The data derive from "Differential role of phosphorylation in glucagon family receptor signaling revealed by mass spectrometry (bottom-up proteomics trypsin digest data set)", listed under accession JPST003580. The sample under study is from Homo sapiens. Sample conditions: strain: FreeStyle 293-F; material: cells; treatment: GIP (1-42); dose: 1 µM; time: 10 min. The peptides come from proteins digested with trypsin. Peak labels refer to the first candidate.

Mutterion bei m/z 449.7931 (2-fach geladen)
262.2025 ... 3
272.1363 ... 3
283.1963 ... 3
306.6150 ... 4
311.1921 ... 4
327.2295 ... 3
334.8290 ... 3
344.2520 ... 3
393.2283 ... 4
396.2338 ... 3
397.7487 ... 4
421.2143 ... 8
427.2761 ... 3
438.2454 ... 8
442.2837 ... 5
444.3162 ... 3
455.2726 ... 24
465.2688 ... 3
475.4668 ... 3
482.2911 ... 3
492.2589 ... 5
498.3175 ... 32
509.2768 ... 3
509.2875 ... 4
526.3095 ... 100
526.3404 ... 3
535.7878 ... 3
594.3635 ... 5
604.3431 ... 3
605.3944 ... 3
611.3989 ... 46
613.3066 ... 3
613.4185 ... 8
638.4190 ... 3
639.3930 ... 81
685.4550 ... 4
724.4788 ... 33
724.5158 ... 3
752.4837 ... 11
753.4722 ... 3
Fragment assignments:
- y4, 444.3162
- y6 +LQ, 685.4550
- b3 +(+57.02)-RLQ, 455.2726
- b4 +A, 526.3095
- b5 +I, 639.3930
- b6 +I, 752.4837
- b3-NH3, 438.2454
- b4-NH3, 509.2875
- b5-H2O++, 311.1921
- a3, 427.2761
- a4, 498.3175
- a5, 611.3989
- a6, 724.4788
Plausible peptides:
* (+57.02)-RLQAIIK (prob. 80%)
Observed mass: 897.572 Da